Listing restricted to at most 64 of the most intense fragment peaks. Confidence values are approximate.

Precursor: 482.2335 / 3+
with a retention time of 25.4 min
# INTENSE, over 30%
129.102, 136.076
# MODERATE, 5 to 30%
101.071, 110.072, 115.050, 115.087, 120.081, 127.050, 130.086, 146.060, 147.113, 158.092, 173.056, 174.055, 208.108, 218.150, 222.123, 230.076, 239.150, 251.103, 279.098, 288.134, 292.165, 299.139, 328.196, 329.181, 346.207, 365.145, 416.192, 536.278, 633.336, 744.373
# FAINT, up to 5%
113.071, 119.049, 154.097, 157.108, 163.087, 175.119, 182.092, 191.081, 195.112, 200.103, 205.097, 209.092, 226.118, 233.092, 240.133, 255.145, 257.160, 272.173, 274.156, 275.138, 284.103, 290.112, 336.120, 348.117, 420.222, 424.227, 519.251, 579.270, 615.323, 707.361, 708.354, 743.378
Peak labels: 147.113: y1+ +K | 218.150: y2+ +A | 346.207: y3+ +Q | 536.278: y4+ +W(kyn) | 633.336: y5+ +P | 115.050: b2+ +GG | 230.076: b3+ +D | 129.102: y1-H2O+ | 130.086: y1-NH3+ | 328.196: y3-H2O+ | 329.181: y3-NH3+ | 519.251: y4-NH3+ | 744.373: y6-NH3+ | 336.120: int. GDY | 416.192: int. QPW(kyn) | 420.222: int. YKQ | 101.071: imm(Q) | 136.076: imm(Y)
Top candidate: GGDYYKQPW(kyn)QAK
Estimated confidence: fairly high
Modifications: oxidation to kynurenine on W9; Calculated mass: 1443.6783 Da; Mass error: +0.3 ppm; Explained intensity: 57%; Bonds covered: 7 of 11; Stretches of unproven order: Y4-Q7

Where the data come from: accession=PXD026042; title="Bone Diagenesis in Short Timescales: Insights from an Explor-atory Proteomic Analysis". The sample was sourced from Rattus rattus. Sample conditions: material: limb bone; extract: acid-insoluble guanidine hydrochloride extract. The digest was prepared with trypsin. Data were collected on Q Exactive HF.